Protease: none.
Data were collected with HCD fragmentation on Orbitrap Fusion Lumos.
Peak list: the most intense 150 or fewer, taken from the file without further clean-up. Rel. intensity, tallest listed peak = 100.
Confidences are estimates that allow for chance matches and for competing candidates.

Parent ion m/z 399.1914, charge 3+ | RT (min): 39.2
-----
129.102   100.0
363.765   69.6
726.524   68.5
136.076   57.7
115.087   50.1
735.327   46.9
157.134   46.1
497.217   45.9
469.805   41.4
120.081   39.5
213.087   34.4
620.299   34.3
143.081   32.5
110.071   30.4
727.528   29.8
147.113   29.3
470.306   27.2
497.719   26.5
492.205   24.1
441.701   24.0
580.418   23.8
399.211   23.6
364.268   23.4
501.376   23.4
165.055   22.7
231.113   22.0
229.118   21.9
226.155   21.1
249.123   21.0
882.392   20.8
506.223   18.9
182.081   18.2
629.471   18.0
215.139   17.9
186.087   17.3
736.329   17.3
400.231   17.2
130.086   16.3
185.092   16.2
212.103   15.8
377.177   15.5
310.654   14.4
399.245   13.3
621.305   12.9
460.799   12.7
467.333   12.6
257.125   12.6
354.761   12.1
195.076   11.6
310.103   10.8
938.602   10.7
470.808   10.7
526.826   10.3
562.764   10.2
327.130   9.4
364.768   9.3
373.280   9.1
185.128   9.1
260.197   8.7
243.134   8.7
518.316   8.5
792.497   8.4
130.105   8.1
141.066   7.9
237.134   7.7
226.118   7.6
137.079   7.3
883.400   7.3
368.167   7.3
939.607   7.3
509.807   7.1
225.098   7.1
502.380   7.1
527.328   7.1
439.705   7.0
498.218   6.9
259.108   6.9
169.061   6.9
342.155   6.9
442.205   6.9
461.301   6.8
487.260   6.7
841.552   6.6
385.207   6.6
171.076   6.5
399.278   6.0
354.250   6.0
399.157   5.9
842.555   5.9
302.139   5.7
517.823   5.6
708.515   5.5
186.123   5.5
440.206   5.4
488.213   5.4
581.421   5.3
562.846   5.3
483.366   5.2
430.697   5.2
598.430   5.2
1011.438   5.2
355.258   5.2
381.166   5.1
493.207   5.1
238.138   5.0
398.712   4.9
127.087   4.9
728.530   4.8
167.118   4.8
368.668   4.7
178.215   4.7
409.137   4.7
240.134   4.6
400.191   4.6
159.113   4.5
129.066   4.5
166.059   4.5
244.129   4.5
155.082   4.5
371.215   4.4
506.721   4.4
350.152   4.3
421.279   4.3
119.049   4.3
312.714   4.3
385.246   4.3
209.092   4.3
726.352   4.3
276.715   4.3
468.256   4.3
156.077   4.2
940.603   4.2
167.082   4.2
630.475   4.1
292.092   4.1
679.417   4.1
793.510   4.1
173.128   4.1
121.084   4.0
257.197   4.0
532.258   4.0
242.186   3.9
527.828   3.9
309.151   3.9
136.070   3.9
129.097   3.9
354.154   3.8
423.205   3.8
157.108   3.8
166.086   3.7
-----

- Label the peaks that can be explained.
  imm. F = 120.08, imm. F M+1 = 121.08, a2+ = 157.13, b2-H2O+ = 167.12, b2+ = 185.13, y5-NH3++ = 302.14, y5++ = 310.65, y6++ = 368.17, y6++ M+1 = 368.67, y3+ = 377.18, int KDR = 400.23, y7++ = 441.70, y7++ M+1 = 442.21, int KDRS = 487.26, y4+ = 492.21, y4+ M+1 = 493.21, y8-H2O++ = 497.22, y8-H2O++ M+1 = 497.72, y8-H2O++ M+2 = 498.22, y8++ = 506.22, y8++ M+1 = 506.72, y9++ = 562.76, y5+ = 620.30, y5+ M+1 = 621.31, y6+ = 735.33, y6+ M+1 = 736.33, y7+ = 882.39, y7+ M+1 = 883.40, y8+ = 1011.44

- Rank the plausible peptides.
  ALEFDKDRSD, confident
Probable second peptide in the scan: AANPDPKKLLK/3 at m/z 398.91, with b2+ = 143.08, y1+ = 147.11, b3+ = 257.13, y2+ = 260.20, y3+ = 373.28, y4+ = 501.38, y5+ = 629.47, y6+ = 726.52, y7+ = 841.55, y8+ = 938.60